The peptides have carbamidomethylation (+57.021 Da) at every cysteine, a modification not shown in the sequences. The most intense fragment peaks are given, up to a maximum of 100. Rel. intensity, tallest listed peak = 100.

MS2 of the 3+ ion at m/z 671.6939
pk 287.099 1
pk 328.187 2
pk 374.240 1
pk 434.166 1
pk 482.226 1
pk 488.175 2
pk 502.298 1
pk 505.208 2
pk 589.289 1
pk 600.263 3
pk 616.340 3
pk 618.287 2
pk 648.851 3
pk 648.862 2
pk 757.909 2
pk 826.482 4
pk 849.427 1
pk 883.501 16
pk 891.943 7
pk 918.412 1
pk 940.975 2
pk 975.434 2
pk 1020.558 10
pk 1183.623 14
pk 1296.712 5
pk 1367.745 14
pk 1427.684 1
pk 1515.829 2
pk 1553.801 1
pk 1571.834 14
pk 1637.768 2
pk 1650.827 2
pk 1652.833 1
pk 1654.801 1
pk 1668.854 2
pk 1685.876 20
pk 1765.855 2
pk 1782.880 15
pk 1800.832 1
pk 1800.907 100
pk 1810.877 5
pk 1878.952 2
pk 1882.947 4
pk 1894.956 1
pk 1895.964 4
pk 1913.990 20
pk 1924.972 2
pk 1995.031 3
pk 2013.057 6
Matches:
1. VIDNGFAIYHGPINQNLK (prob. 99%)
Elemental formula: C92H141N25O26
Bond coverage: 14 of 17
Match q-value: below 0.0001
From protein: 1-phosphatidylinositol phosphodiesterase (D1632_04085, A0A3M7LGE2)
Location: 110-127
Taxon: Chryseobacterium nematophagum
Observed mass: 2012.060 Da
Order not shown by the fragments: P12-I13, N16-K18
Ions assigned:
287.099,int. DNG
328.187,b3
374.240,y3
434.166,int. DNGF
482.226,b5-NH3
502.298,y4
616.340,y5
648.851,y11++
757.909,y13++
826.482,y7
883.501,y8
891.943,y16-H2O++
1020.558,y9
1183.623,y10
1296.712,y11
1367.745,y12
1571.834,y14
1668.854,y15-NH3
1685.876,y15
1782.880,y16-H2O
1800.907,y16
1895.964,y17-H2O
1913.990,y17
2013.057,parent

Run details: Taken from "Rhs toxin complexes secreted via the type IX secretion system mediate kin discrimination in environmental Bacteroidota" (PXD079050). Sample species: Chryseobacterium nematophagum. Sample conditions: material: culture supernatant (secreted proteins); genotype: wild type; time: overnight culture; extract: TCA precipitation. The digestion used trypsin. Note that the instrument was timsTOF HT.